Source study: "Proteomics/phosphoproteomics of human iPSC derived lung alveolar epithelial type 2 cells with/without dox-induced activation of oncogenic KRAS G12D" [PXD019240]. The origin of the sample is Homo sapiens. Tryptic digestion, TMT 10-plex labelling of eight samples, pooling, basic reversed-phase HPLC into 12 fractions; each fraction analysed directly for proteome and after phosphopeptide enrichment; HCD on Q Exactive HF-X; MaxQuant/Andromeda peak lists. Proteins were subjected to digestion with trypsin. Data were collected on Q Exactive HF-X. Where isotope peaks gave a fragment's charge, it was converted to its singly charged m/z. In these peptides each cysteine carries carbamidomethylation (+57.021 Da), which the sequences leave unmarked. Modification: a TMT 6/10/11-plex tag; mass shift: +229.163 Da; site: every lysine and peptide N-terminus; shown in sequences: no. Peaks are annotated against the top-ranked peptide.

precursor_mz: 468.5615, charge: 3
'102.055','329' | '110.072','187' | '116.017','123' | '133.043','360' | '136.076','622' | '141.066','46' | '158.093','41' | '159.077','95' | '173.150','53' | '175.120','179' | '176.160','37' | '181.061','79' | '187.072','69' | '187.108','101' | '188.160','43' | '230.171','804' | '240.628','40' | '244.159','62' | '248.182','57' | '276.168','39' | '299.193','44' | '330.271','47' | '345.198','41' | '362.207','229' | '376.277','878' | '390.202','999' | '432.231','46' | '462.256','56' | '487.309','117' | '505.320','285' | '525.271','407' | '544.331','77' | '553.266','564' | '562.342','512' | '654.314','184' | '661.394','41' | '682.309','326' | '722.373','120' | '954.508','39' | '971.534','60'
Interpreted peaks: y1 (376.277); y2 (505.320); y3 (562.342); y4 (722.373); b1 (390.202); b2 (553.266); b3 (682.309); y2-18 (487.309); y2-18^2+ (244.159); y3-18 (544.331); a1 (362.207); a2 (525.271); a3 (654.314); int(GE-28) (159.077); int(GE) (187.072); immonium E (102.055); immonium C(cam) (133.043); immonium Y (136.076); whole tag (230.171)
Top hit: CYECGEK
ID confidence: confident, 99%
Competing matches: none
Modifications: only the fixed ones; Monoisotopic mass: 1402.6627 Da; Precursor mass error: +0.0 ppm; Bonds covered: 6 of 6; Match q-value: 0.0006; Protein: Serine/arginine-rich splicing factor 7 (SRSF7, Q16629); Neutral mass: 1402.663 Da; Order not fixed by the main ion series: none